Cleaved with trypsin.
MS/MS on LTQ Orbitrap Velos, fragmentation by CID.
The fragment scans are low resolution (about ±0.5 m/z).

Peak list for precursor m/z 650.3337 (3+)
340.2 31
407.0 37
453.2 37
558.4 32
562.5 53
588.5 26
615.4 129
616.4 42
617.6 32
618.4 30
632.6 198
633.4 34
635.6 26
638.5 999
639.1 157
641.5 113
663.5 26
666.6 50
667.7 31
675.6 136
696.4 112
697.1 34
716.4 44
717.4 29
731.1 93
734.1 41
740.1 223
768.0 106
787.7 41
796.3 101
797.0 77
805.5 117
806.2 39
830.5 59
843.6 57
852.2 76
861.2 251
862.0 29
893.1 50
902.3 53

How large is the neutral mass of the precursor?
1947.979 Da, calculated as (m/z − 1.00728) × 3.

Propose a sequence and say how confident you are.
EVELEDKFENTGAQLVK (0.99)

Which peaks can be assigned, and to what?
558.4 (y5), 615.4 (y6), 716.4 (y7), 830.5 (y8), 675.6 (y12 2+), 740.1 (y13 2+), 861.2 (y15 2+), 696.4 (b12 2+), 731.1 (y13-H2O 2+), 340.2 (b3-H2O), 453.2 (b4-H2O), 796.3 (y14 2+ or b14 2+), 616.4 (y6 isotope)

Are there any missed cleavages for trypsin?
1; cleavage was missed after K7.

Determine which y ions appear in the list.
y5, y6, y7, y8, y12, y13 and y15.